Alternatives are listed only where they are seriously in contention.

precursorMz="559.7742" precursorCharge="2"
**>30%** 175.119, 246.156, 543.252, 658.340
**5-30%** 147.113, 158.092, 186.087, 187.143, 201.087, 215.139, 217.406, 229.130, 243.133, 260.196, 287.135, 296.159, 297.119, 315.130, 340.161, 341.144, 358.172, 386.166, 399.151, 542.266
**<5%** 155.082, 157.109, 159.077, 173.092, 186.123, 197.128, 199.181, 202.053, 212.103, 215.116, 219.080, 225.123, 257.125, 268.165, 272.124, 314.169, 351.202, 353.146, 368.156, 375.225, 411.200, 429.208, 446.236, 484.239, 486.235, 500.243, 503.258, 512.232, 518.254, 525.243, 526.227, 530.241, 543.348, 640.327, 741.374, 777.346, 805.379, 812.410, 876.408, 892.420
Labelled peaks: 658.340 y6, 215.139 a2, 399.151 internal PGED, 296.159 b3-H2O, 260.196 y2, 147.113 y1, 243.133 b2, 805.379 y7, 314.169 b3, 512.232 internal PGEDL, 812.410 y8-CH4SO, 640.327 y6-H2O, 741.374 y7-CH4SO, 876.408 y8, 225.123 b2-H2O, 375.225 y3
Possible identities:
1) ELAM[+15.9949]PGEDLK, very high
Mods: oxidation on M4 | Elemental formula: C47H79N11O18S | Monoisotopic mass: 1117.5325 Da | Precursor mass error: +1.2 ppm | Cleavages seen: 6 of 9 | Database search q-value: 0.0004 | Protein: Elongation factor Tu, mitochondrial (TUFM, P49411) | Position in protein: 399-408 | Protein's organism: Homo sapiens | Precursor neutral mass: 1117.534 Da

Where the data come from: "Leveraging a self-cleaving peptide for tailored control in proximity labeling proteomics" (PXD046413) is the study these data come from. The sample material stems from Homo sapiens. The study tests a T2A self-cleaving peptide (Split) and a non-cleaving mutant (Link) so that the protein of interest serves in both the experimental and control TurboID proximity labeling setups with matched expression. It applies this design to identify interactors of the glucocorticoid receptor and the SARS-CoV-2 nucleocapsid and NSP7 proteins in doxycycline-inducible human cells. Experimental condition: material: cells; extract: streptavidin pull-down of biotinylated proteins. Digestion: trypsin. Recorded on Q Exactive HF. These are deconvoluted peaks, so an ion of higher charge, the precursor included, can appear at its 1+ m/z.